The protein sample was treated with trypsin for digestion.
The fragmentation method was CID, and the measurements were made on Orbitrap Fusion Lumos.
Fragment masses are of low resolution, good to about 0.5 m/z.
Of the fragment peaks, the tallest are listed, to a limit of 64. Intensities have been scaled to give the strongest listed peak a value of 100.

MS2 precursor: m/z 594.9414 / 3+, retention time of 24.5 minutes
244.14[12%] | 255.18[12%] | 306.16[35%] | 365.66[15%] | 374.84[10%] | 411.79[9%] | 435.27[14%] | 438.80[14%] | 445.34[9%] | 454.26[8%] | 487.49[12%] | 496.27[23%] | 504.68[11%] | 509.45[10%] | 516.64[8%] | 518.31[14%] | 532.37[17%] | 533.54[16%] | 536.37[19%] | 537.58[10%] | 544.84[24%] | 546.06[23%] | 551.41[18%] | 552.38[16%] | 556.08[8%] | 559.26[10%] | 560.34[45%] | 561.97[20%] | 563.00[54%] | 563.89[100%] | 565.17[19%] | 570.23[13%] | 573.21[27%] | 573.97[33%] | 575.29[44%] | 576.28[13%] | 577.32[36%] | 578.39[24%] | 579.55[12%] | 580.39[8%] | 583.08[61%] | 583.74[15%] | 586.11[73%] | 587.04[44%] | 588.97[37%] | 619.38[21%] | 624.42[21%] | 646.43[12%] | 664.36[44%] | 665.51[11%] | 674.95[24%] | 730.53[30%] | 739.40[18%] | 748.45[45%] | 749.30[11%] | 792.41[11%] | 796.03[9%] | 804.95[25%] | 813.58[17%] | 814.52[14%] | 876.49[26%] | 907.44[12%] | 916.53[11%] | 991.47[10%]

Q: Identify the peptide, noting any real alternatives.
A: (+229.16)-SNTSEQDQAGTEMR
Certainty: high, 99%
Next best: none close

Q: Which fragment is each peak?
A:
* 306.16 = y2
* 435.27 = y3
* 536.37 = y4
* 664.36 = y6
* 792.41 = y7
* 907.44 = y8
* 454.26 = y8²⁺
* 583.08 = y10²⁺
* 532.37 = b3
* 619.38 = b4
* 748.45 = b5
* 876.49 = b6
* 991.47 = b7
* 496.27 = b7²⁺
* 560.34 = b8²⁺
* 624.42 = b10²⁺
* 674.95 = b11²⁺
* 739.40 = b12²⁺
* 804.95 = b13²⁺
* 575.29 = y5-H2O
* 551.41 = b8-H2O²⁺
* 730.53 = b12-H2O²⁺
* 796.03 = b13-H2O²⁺
* 518.31 = y9²⁺ or y4-H2O
* 588.97 = parent-H2O³⁺
* 665.51 = y6 iso1
* 749.30 = b5 iso1

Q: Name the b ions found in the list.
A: b3, b4, b5, b6, b7, b8, b10, b11, b12 and b13.

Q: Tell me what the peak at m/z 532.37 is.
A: That's b3 at m/z 532.37, in other words the first 3 residues (SNT), charge 1+.

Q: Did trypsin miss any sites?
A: The peptide contains none.

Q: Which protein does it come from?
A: Cingulin-like protein 1 (CGNL1, Q0VF96), residues 810 to 823.